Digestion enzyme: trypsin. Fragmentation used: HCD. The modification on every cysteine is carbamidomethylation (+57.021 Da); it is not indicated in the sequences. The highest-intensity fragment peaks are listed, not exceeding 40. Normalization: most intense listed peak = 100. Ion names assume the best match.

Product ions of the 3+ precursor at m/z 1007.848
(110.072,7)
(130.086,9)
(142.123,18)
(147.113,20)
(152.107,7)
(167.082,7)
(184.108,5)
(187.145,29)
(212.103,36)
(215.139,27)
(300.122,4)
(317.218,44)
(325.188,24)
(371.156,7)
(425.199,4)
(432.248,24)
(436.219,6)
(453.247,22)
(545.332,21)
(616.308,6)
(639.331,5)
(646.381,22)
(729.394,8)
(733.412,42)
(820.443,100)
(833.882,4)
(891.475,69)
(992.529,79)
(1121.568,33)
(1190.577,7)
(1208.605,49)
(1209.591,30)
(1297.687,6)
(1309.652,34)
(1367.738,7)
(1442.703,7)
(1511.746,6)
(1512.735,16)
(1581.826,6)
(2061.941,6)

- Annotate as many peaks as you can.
  147.11 -> y1+, 317.22 -> y3+, 432.25 -> y4+, 545.33 -> y5+, 646.38 -> y6+, 733.41 -> y7+, 820.44 -> y8+, 891.48 -> y9+, 992.53 -> y10+, 1121.57 -> y11+, 1208.61 -> y12+, 1309.65 -> y13+, 1511.75 -> y15+, 215.14 -> b2+, 130.09 -> y1-NH3+, 187.15 -> a2+, 184.11 -> internal PN-CO, 212.10 -> internal PN, 325.19 -> internal PNL, 453.25 -> internal PNLQ, 616.31 -> internal PNLQY, 729.39 -> internal PNLQYI, 110.07 -> imm(H)

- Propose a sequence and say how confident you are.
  {"LTPNLQYIVMHSIAMTSETASSTIDGLK": "99%"}